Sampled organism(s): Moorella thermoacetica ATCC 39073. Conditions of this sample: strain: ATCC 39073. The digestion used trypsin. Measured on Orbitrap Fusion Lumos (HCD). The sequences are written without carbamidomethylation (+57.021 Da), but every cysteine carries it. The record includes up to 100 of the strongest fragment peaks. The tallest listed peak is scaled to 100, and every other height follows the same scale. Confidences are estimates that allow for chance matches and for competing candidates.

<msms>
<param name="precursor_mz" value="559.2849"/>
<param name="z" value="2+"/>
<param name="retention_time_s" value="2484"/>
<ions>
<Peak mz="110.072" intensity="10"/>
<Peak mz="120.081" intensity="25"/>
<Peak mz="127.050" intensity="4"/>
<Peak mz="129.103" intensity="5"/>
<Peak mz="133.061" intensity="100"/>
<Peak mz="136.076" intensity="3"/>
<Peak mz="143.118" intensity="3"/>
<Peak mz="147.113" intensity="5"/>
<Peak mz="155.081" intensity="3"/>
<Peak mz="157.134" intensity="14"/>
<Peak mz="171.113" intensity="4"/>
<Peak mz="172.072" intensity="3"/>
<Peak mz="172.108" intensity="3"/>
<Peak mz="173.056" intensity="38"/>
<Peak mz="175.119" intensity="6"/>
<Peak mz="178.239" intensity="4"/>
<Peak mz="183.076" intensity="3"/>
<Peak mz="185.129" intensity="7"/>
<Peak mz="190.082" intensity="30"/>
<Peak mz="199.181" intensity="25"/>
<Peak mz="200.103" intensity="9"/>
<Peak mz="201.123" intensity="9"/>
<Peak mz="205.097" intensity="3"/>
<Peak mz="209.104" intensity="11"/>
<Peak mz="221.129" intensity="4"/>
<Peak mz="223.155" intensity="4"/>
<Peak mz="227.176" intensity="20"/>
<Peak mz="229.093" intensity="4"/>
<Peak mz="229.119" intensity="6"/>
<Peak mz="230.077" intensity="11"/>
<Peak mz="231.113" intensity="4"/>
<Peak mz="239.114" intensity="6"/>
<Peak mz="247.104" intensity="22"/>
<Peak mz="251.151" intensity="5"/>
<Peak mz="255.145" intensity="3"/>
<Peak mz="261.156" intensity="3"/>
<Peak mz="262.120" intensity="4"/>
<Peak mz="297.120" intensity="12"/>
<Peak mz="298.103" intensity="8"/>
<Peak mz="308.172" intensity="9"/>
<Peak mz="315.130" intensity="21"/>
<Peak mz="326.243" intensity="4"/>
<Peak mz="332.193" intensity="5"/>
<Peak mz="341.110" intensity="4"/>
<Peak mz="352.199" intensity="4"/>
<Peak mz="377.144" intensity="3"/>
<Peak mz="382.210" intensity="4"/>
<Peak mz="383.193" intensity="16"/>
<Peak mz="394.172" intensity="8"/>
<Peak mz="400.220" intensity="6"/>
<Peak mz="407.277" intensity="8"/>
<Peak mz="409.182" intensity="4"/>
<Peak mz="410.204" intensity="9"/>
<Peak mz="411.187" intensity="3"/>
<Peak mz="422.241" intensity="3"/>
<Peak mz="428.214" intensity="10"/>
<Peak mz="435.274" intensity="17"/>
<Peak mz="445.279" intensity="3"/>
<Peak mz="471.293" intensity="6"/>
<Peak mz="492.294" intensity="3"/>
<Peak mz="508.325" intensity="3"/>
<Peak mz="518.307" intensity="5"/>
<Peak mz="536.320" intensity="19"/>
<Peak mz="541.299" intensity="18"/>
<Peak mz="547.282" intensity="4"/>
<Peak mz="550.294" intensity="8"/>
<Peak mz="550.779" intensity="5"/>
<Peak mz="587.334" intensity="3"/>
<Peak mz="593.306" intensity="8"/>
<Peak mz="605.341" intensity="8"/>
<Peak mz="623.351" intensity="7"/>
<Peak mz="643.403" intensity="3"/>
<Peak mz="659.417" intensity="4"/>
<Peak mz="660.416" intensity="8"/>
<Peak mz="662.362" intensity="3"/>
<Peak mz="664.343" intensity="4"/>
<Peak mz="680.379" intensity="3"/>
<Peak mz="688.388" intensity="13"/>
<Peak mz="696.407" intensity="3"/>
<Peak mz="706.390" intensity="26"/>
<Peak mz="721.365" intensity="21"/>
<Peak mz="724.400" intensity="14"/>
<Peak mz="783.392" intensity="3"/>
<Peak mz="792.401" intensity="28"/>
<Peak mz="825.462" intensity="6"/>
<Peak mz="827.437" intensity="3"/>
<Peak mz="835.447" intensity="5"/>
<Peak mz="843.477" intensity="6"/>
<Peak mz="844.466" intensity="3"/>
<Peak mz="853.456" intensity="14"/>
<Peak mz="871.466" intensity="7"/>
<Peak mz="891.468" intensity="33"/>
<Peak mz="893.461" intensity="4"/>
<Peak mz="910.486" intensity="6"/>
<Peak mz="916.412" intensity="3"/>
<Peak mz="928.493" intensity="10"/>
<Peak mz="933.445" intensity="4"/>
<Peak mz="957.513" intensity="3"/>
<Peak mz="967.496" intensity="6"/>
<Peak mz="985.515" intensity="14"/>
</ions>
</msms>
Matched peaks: y1 (133.061), y2 (190.082), y3 (247.104), y4 (394.172), y9 (933.445), b2 (185.129), b4 (435.274), b5 (536.320), b6 (623.351), b7 (724.400), b8 (871.466), b9 (928.493), b10 (985.515), y2-H2O (172.072), y2-NH3 (173.056), y3-H2O (229.093), y3-NH3 (230.077), y4-NH3 (377.144), y9-NH3 (916.412), b5-H2O (518.307), b6-H2O (605.341), b7-H2O (706.390), b8-H2O (853.456), b9-H2O (910.486), b10-H2O (967.496), a2 (157.134), a4 (407.277), a5 (508.325), a7 (696.407), a8 (843.477), a10 (957.513), int. LL-CO (199.181), int. FG (205.097), int. LH-CO (223.155), int. LL (227.176), int. HT (239.114), int. LH (251.151), int. FGG (262.120), int. LHT (352.199), immonium H (110.072), immonium F (120.081)
Hits:
#1 ALLHTSTFGGN: 0.99
PTMs: none; Chemical formula: C49H76N14O16; Theoretical neutral mass: 1116.5564 Da; Backbone bonds with an ion: 8 of 10; Precursor neutral mass: 1116.555 Da; Order taken from the database: A1-L2, L3-H4